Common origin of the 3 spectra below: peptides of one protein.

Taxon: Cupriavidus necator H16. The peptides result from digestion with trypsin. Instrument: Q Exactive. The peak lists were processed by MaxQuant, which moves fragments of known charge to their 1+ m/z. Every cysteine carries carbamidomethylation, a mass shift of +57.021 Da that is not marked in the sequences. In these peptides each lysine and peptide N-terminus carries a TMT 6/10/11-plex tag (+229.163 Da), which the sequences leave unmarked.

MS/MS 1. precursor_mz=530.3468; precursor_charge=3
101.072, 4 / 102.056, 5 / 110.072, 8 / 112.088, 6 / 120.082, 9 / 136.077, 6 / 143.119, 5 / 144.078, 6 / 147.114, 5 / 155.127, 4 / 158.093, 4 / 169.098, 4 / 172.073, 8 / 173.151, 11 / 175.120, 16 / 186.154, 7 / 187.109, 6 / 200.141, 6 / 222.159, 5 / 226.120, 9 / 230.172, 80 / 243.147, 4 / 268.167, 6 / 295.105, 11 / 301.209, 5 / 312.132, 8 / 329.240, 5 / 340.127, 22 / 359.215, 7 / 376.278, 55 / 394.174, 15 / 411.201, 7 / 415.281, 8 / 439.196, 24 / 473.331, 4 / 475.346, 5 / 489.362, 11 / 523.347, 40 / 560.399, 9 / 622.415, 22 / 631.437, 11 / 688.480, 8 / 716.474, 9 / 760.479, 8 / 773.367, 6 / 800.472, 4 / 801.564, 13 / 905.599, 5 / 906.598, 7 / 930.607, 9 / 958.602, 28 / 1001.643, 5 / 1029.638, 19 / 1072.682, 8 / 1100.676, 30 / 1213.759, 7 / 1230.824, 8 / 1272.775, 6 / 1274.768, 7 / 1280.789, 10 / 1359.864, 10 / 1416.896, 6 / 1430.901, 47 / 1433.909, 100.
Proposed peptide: EKIEAAIK
Reliability: 0.99
Peaks accounted for:
| m/z | ion |
|---|---|
| 376.278 | y1 +K |
| 489.362 | y2 +I |
| 560.399 | y3 +A |
| 631.437 | y4 +A |
| 760.479 | y5 +E |
| 1230.824 | y7 +KI |
| 359.215 | b1 +E |
| 716.474 | b2 +K |
| 415.281 | b3++ +I |
| 958.602 | b4 +E |
| 1029.638 | b5 +A |
| 1100.676 | b6 +A |
| 1213.759 | b7 +I |
| 688.480 | a2 |
| 801.564 | a3 |
| 930.607 | a4 |
| 1001.643 | a5 |
| 1072.682 | a6 |
| 102.056 | imm E |
| 230.172 | intact tag |

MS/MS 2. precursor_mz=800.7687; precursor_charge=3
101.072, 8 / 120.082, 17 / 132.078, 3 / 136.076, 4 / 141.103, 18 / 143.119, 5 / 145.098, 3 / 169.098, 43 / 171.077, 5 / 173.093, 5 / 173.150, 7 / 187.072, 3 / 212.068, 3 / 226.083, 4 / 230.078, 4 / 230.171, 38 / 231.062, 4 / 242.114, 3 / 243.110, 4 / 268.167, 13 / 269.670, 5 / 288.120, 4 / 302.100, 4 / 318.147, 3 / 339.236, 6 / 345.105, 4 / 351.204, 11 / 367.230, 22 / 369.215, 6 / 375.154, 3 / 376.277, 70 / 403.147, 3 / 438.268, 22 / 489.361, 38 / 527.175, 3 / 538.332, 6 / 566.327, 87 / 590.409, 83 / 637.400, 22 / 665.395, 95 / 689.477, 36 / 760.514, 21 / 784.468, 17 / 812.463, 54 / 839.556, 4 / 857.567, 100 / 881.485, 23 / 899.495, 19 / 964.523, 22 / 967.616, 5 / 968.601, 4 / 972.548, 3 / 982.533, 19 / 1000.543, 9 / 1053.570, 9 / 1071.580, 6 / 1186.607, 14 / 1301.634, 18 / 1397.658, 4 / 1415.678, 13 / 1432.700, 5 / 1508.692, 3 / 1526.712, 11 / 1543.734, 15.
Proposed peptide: HAQVFSTADDNQPAVTIK
Reliability: 0.99
Peaks accounted for:
| m/z | ion |
|---|---|
| 376.277 | y1 +K |
| 489.361 | y2 +I |
| 590.409 | y3 +T |
| 689.477 | y4 +V |
| 760.514 | y5 +A |
| 857.567 | y6 +P |
| 367.230 | b1 +H |
| 438.268 | b2 +A |
| 566.327 | b3 +Q |
| 665.395 | b4 +V |
| 812.463 | b5 +F |
| 899.495 | b6 +S |
| 1000.543 | b7 +T |
| 1071.580 | b8 +A |
| 1186.607 | b9 +D |
| 1301.634 | b10 +D |
| 1415.678 | b11 +N |
| 1543.734 | b12 +Q |
| 839.556 | y6-H2O |
| 967.616 | y7-H2O |
| 968.601 | y7-NH3 |
| 881.485 | b6-H2O |
| 982.533 | b7-H2O |
| 1053.570 | b8-H2O |
| 1397.658 | b11-H2O |
| 1526.712 | b12-NH3 |
| 339.236 | a1 |
| 538.332 | a3 |
| 637.400 | a4 |
| 784.468 | a5 |
| 972.548 | a7 |
| 141.103 | PA-CO internal |
| 145.098 | TA-CO internal |
| 169.098 | PA internal |
| 173.093 | TA internal |
| 187.072 | AD internal |
| 230.078 | DN internal |
| 231.062 | DD internal |
| 243.110 | NQ internal |
| 268.167 | PAV internal |
| 288.120 | TAD internal |
| 302.100 | ADD internal |
| 345.105 | DDN internal |
| 369.215 | PAVT internal |
| 375.154 | STAD internal |
| 403.147 | TADD internal |
| 101.072 | imm Q |
| 120.082 | imm F |
| 230.171 | intact tag |

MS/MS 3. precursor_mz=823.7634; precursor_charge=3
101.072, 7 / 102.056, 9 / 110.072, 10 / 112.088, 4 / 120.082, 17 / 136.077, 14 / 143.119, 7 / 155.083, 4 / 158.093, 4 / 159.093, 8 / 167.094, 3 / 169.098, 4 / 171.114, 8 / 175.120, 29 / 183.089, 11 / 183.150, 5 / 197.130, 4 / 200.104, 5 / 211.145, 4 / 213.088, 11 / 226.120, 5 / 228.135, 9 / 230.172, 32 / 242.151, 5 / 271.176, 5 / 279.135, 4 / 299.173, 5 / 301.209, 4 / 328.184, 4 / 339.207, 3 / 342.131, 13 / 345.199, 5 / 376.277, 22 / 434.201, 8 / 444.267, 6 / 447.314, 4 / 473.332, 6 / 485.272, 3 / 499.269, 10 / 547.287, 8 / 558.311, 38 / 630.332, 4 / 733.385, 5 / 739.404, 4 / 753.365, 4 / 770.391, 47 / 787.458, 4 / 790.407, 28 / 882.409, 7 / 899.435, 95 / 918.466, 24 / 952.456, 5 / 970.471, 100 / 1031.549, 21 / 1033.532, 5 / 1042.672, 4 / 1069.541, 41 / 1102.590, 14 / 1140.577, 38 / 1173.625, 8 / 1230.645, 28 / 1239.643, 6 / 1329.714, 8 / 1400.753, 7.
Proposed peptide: DVNPDEAVAVGAAIQGSVLSGDR
Reliability: 0.99
Peaks accounted for:
| m/z | ion |
|---|---|
| 175.120 | y1 +R |
| 434.201 | y4 +SGD |
| 547.287 | y5 +L |
| 733.385 | y7 +SV |
| 790.407 | y8 +G |
| 918.466 | y9 +Q |
| 1031.549 | y10 +I |
| 1102.590 | y11 +A |
| 1173.625 | y12 +A |
| 1230.645 | y13 +G |
| 1329.714 | y14 +V |
| 1400.753 | y15 +A |
| 345.199 | b1 +D |
| 444.267 | b2 +V |
| 558.311 | b3 +N |
| 770.391 | b5 +PD |
| 899.435 | b6 +E |
| 970.471 | b7 +A |
| 1069.541 | b8 +V |
| 1140.577 | b9 +A |
| 1239.643 | b10 +V |
| 158.093 | y1-NH3 |
| 753.365 | b5-NH3 |
| 882.409 | b6-NH3 |
| 952.456 | b7-H2O |
| 143.119 | AV-CO internal |
| 171.114 | AV internal |
| 200.104 | GAA internal |
| 213.088 | PD internal |
| 228.135 | AVG internal |
| 242.151 | IQ internal |
| 299.173 | IQG internal |
| 342.131 | PDE internal |
| 101.072 | imm Q |
| 102.056 | imm E |
| 112.088 | imm R-NH3 |
| 230.172 | intact tag |

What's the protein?
Chaperone protein DnaK (dnaK, Q0K757).

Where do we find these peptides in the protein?
DVNPDEAVAVGAAIQGSVLSGDR (365-387), HAQVFSTADDNQPAVTIK (423-440), EKIEAAIK (564-571).

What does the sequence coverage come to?
8% of the protein: 49 of 650 residues.